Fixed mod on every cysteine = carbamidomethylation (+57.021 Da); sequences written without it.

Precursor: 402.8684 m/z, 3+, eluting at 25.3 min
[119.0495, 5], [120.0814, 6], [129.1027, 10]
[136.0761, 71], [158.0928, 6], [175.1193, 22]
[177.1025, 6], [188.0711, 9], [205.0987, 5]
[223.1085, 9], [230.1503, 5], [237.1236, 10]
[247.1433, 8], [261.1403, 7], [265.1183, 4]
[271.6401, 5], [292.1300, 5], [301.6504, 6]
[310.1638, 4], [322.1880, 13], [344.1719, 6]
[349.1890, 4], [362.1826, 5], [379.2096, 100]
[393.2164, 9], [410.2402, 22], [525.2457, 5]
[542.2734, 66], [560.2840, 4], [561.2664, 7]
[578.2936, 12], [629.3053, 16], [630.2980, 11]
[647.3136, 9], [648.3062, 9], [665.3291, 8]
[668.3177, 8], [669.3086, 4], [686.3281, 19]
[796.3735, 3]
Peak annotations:
* 175.12 = y1 +R
* 322.19 = y2 +F
* 379.21 = y3 +G
* 542.27 = y4 +Y
* 271.64 = y4^2
* 629.31 = y5 +S
* 686.33 = y6 +G
* 230.15 = b2 +KT
* 393.22 = b3 +Y
* 261.14 = b4^2 +Q
* 578.29 = b5 +G
* 665.33 = b6 +S
* 158.09 = y1-NH3
* 362.18 = y3-NH3
* 525.25 = y4-NH3
* 668.32 = y6-H2O
* 796.37 = y7-H2O
* 560.28 = b5-H2O
* 561.27 = b5-NH3
* 647.31 = b6-H2O
* 648.31 = b6-NH3
* 177.10 = GF-CO internal
* 205.10 = GF internal
* 237.12 = TY-CO internal
* 265.12 = TY internal
* 292.13 = YQ internal
* 120.08 = imm. F
* 136.08 = imm. Y
Top hit: KTYQGSYGFR, 99%
Formula: C55H79N15O16; Precursor error: +0.4 ppm; Share of listed intensity explained: 82%; Backbone bonds with an ion: 8 of 9; Source protein: Cellular tumor antigen p53 (TP53, P04637); Protein positions: 101-110; Species: Homo sapiens; Stretches of unproven order: K1-T2

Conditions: The sample material stems from Homo sapiens. For these spectra the fragmentation method was HCD.